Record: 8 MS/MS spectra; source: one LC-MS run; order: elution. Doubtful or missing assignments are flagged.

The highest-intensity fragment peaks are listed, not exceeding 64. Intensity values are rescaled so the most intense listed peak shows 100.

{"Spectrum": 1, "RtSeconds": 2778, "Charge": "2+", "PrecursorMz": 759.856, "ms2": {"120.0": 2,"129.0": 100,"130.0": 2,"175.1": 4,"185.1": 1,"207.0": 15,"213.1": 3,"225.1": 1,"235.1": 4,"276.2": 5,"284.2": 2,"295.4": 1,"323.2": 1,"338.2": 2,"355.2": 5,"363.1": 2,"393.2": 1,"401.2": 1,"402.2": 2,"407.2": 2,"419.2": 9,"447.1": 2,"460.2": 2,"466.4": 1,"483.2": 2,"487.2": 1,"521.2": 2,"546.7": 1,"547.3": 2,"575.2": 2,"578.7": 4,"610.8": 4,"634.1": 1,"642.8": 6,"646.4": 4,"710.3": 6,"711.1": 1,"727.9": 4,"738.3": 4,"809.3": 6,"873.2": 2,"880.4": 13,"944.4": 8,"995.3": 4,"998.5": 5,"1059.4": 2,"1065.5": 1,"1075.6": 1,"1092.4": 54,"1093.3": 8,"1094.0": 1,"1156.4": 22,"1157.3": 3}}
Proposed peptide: SFKPDAYYQPM[+15.9949]R
Est. probability: 0.99
Modifications: oxidation on M11
Monoisotopic mass: 1517.6973 Da
Share of listed intensity explained: 27%
From protein: Putative tail sheath protein (SPN3US_0256, G5DEZ9)
Ion assignments: [(175.1, "y1"), (207.0, "a2"), (235.1, "b2"), (419.2, "y3"), (460.2, "b4"), (521.2, "y8-H2O 2+"), (575.2, "b5"), (578.7, "y9 2+"), (642.8, "y10 2+"), (646.4, "b6"), (710.3, "y5"), (711.1, "y5 isotope"), (809.3, "b7"), (873.2, "y6"), (1059.4, "y8"), (1156.4, "y9"), (1157.3, "y9 isotope")]

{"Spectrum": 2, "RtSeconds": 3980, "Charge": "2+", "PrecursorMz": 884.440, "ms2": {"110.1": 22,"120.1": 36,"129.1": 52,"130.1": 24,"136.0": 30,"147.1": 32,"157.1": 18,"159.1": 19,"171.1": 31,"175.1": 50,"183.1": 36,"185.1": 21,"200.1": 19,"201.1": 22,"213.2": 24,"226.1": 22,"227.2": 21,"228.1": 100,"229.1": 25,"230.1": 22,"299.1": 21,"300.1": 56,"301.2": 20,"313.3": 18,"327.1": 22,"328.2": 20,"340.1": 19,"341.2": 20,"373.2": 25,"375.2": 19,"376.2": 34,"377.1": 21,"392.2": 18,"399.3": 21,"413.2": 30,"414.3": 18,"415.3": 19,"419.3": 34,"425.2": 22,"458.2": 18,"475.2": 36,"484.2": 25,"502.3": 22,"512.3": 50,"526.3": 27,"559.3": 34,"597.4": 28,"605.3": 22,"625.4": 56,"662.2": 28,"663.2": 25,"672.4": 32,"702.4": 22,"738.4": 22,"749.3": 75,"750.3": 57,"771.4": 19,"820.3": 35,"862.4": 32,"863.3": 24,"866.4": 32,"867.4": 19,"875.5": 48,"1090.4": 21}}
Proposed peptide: GAVVFDN[+0.9840]TNFQVVNSR
Est. probability: 0.15
Could also be: GAVVFDNTN[+0.9840]FQVVNSR - 0.10
Ion assignments for the first candidate: [(120.1, "Imm-F"), (129.1, "b2"), (157.1, "y1-H2O"), (175.1, "y1"), (200.1, "a3"), (228.1, "b3"), (299.1, "a4"), (327.1, "b4"), (376.2, "y3"), (458.2, "y4-NH3"), (475.2, "y4"), (702.4, "y6"), (820.3, "y14 2+"), (875.5, "precursor-H2O 2+")]

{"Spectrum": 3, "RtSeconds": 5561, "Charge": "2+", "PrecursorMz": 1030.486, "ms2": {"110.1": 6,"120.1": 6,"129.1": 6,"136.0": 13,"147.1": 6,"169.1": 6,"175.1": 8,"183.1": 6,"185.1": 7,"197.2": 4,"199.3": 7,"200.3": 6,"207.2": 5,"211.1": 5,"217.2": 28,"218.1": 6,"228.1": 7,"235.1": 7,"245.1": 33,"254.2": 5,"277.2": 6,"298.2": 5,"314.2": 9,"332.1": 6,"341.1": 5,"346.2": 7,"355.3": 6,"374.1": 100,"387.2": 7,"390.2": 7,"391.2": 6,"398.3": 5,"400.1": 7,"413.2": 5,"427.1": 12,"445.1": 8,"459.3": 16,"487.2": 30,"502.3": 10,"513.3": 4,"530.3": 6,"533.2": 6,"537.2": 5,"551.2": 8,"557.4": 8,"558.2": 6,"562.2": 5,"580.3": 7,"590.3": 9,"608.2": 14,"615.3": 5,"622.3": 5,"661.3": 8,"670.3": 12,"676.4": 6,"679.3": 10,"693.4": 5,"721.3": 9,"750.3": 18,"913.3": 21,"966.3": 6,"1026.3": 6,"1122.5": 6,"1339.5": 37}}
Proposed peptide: YAPFEIPSEIYAQW[+31.9898]DAK
Est. probability: 0.85
Modifications: dioxidation on W14
Monoisotopic mass: 2058.9575 Da
Share of listed intensity explained: 37%
Ion assignments: [(120.1, "Imm-F"), (129.1, "y1-H2O"), (147.1, "y1"), (207.2, "a2"), (217.2, "b2-H2O"), (218.1, "y2"), (235.1, "b2"), (314.2, "b3-H2O"), (332.1, "b3"), (533.2, "y4-H2O"), (551.2, "y4"), (580.3, "a5"), (590.3, "b5-H2O"), (608.2, "b5"), (661.3, "y5-H2O or y11-H2O 2+"), (670.3, "y11 2+"), (679.3, "y5"), (693.4, "a6"), (721.3, "b6"), (750.3, "y6"), (913.3, "y7"), (1026.3, "y8"), (1339.5, "y11")]

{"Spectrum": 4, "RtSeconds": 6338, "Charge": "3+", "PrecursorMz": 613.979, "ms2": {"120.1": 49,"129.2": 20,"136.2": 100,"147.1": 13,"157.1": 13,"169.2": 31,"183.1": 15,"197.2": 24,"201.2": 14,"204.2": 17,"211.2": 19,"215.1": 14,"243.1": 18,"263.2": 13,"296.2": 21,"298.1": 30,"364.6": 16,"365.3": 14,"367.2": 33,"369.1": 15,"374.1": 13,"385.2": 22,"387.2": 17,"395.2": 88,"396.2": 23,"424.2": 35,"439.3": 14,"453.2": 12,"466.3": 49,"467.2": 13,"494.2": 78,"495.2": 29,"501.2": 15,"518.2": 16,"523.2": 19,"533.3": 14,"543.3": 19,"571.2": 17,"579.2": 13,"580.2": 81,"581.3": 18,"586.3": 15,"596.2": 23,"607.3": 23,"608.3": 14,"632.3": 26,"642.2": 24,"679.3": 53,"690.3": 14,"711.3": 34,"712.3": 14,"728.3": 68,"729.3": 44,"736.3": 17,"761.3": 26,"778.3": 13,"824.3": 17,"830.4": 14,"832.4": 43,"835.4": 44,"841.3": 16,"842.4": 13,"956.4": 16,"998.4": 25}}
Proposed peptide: [+42.0106]-LNDWASIYGVVGVGYGK
Est. probability: 0.70
Ion assignments: [(136.2, "Imm-Y"), (147.1, "y1"), (204.2, "y2"), (367.2, "y3"), (385.2, "b3"), (424.2, "y4"), (494.2, "b8-H2O 2+"), (523.2, "y5"), (571.2, "b4"), (580.2, "y6"), (642.2, "b5"), (679.3, "y7"), (711.3, "b6-H2O"), (712.3, "b6-H2O isotope"), (728.3, "y14 2+"), (778.3, "y8"), (835.4, "y9"), (998.4, "y10")]

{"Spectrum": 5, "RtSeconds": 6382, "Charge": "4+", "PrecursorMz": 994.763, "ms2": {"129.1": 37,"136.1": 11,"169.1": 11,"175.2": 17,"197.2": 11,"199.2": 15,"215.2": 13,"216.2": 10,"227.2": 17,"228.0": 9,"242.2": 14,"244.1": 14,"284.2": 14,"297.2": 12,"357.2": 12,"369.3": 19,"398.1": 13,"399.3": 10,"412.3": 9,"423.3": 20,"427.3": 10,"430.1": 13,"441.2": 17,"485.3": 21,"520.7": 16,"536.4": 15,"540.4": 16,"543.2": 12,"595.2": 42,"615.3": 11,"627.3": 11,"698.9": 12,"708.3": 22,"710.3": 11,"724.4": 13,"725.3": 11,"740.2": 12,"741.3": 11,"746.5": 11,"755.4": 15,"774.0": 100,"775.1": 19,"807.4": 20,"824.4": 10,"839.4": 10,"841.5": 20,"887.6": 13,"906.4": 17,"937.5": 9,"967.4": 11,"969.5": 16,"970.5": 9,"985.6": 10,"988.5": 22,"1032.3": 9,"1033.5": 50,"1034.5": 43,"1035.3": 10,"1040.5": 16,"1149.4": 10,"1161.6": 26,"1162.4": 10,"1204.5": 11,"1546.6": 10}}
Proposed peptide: STLKPEGQQALDQLYSQLSNLDPK[+57.0215]DGSVVVLGFTDR
Est. probability: 0.70
Ion assignments: [(136.1, "Imm-Y"), (175.2, "y1"), (284.2, "b3-H2O"), (357.2, "b7 2+"), (412.3, "b4-H2O"), (430.1, "b4"), (485.3, "b9 2+"), (520.7, "b10 2+"), (595.2, "y5"), (698.9, "b13 2+"), (708.3, "y6"), (755.4, "b14 2+"), (774.0, "y14 2+"), (807.4, "y7"), (824.4, "b8-NH3"), (841.5, "b8"), (906.4, "y8"), (969.5, "b9"), (970.5, "b9 isotope"), (988.5, "y18 2+ or y9-NH3"), (1040.5, "b10")]

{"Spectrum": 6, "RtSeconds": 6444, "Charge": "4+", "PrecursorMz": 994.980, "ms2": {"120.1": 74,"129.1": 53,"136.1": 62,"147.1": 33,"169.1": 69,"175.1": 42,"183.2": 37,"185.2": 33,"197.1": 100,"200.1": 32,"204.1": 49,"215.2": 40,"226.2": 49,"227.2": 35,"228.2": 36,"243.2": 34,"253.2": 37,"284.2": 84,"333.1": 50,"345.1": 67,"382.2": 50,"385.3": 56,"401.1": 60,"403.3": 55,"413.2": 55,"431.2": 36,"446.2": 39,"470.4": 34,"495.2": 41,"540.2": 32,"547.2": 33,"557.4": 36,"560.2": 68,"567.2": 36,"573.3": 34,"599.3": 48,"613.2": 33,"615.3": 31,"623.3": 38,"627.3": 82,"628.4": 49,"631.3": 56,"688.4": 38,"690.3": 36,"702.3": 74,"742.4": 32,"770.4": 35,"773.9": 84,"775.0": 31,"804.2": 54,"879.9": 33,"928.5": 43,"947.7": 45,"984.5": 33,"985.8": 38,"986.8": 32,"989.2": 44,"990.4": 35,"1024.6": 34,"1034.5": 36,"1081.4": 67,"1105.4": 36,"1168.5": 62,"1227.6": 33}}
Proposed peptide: [+26.0157]-IGSFEAALLAYVDRDHAPLMQEINQSGGYNDEIEGK
Est. probability: 0.40
Ion assignments: [(120.1, "Imm-F"), (129.1, "y1-H2O"), (136.1, "Imm-Y"), (147.1, "y1"), (169.1, "a2"), (197.1, "b2"), (204.1, "y2"), (284.2, "b3"), (333.1, "y3"), (413.2, "b4-H2O"), (431.2, "b4"), (446.2, "y4"), (560.2, "b5"), (631.3, "b6"), (690.3, "y6"), (702.3, "b7"), (804.2, "y7"), (928.5, "b9 or b17 2+"), (1081.4, "y10"), (1168.5, "y11"), (1227.6, "b22 2+")]

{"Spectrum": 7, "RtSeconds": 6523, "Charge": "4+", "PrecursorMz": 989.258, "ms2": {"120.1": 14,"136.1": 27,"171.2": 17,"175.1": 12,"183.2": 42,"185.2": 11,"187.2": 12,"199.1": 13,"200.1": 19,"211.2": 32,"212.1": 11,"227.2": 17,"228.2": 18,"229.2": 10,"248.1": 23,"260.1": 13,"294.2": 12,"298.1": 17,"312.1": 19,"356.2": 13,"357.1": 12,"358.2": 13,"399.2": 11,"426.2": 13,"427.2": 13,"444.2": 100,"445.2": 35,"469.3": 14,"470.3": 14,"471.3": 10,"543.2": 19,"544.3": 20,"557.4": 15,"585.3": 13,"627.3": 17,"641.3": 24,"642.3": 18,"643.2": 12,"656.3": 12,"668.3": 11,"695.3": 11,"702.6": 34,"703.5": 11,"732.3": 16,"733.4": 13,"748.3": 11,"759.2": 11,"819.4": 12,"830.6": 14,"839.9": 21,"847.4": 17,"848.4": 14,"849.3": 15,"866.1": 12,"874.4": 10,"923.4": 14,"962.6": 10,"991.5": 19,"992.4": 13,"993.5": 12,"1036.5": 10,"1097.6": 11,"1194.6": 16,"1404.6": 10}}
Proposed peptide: QVSGDESYLDAAPLAELHAPAGMILPITTGDYVIPVTK selected as M+1
Est. probability: 0.40
Could also be: Q[+0.9840]VSGDESYLDAAPLAELHAPAGMILPITTGDYVIPVTK - 0.15
Ion assignments for the first candidate: [(136.1, "Imm-Y"), (200.1, "a2"), (228.2, "b2"), (248.1, "y2"), (298.1, "b3-NH3"), (427.2, "y4-NH3"), (444.2, "y4"), (445.2, "y4 isotope"), (469.3, "b5-H2O"), (557.4, "y5"), (656.3, "y6"), (702.6, "y13 2+"), (732.3, "y21 3+"), (819.4, "y7"), (874.4, "y25 3+"), (991.5, "y9"), (992.4, "y9 isotope")]

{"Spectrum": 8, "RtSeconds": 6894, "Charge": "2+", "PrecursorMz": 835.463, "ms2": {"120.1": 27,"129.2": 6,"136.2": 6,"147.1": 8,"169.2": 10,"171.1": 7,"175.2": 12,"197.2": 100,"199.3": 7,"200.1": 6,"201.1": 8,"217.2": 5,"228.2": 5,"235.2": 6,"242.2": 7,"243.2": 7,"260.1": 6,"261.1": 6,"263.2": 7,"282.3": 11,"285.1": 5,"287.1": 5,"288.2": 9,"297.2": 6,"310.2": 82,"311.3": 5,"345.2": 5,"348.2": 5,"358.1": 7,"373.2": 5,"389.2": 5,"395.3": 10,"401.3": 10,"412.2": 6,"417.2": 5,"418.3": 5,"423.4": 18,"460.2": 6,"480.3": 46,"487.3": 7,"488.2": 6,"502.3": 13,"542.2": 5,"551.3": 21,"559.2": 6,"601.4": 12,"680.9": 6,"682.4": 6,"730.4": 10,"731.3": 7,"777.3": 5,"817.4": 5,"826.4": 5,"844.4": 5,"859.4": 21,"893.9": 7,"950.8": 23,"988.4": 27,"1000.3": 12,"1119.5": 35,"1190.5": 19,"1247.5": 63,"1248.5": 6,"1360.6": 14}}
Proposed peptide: [+26.0157]-IGIIGAMEEEVTLLR
Est. probability: 0.90
Modifications: an acetaldehyde adduct on the N-terminus
Monoisotopic mass: 1668.9120 Da
Share of listed intensity explained: 67%
Ion assignments: [(169.2, "a2"), (175.2, "y1"), (197.2, "b2"), (282.3, "a3"), (288.2, "y2"), (310.2, "b3"), (395.3, "a4"), (401.3, "y3"), (423.4, "b4"), (480.3, "b5"), (502.3, "y4"), (551.3, "b6"), (601.4, "y5"), (680.9, "y12 2+"), (682.4, "b7"), (730.4, "y6"), (826.4, "precursor-H2O 2+"), (859.4, "y7"), (988.4, "y8"), (1119.5, "y9"), (1190.5, "y10"), (1247.5, "y11"), (1248.5, "y11 isotope"), (1360.6, "y12")]

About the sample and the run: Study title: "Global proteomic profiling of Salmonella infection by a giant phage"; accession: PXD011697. organism=Salmonella phage SPN3US. The sample: material: cells; medium: M9CA medium with glucose. Digestion: trypsin. The mass spectrometer used for acquisition was Orbitrap Fusion Lumos. MS2 resolution: low (0.5 m/z tolerance).